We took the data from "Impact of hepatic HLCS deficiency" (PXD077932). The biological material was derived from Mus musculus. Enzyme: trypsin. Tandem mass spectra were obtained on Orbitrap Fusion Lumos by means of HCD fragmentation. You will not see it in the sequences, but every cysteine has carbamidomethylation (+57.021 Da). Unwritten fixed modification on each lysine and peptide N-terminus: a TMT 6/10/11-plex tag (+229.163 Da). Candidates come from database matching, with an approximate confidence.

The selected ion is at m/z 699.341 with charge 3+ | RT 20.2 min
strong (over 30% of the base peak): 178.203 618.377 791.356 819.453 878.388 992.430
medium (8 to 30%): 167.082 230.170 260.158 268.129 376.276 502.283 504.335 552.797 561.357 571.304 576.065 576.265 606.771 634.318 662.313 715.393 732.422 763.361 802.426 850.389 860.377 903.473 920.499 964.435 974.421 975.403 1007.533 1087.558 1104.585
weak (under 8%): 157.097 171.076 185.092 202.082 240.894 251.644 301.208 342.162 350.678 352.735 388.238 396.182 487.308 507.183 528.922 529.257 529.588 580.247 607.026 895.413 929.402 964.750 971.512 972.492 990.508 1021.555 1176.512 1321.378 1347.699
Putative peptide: ASNCESNPSTSNGGQK
ID confidence: high
PTMs: only the fixed ones; Chemical formula: C77[13C]8H140N24[15N]2O33S; Explained intensity: 72%; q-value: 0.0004; From protein: Mitochondrial protein C2orf69 homolog (Q9D9H8); Species: Mus musculus; Measured neutral mass: 2095.001 Da; Order taken from the database: none
What each peak is: 157.10: int. PS-CO | 167.08: int. PS-H2O | 185.09: int. PS | 202.08: int. SN | 230.17: cleaved tag | 301.21: b1 | 376.28: y1 | 388.24: b2 | 487.31: y2-NH3 | 502.28: b3 | 504.34: y2 | 552.80: y9++ | 561.36: y3 | 618.38: y4 | 634.32: a4 | 662.31: b4 | 715.39: y5-NH3 | 732.42: y5 | 763.36: a5 | 791.36: b5 | 802.43: y6-NH3 | 819.45: y6 | 850.39: a6 | 860.38: b6-H2O | 878.39: b6 | 903.47: y7-NH3 | 920.50: y7 | 964.44: a7 | 974.42: b7-H2O | 975.40: b7-NH3 | 990.51: y8-NH3 | 992.43: b7 | 1007.53: y8 | 1087.56: y9-NH3 | 1104.59: y9 | 1176.51: b9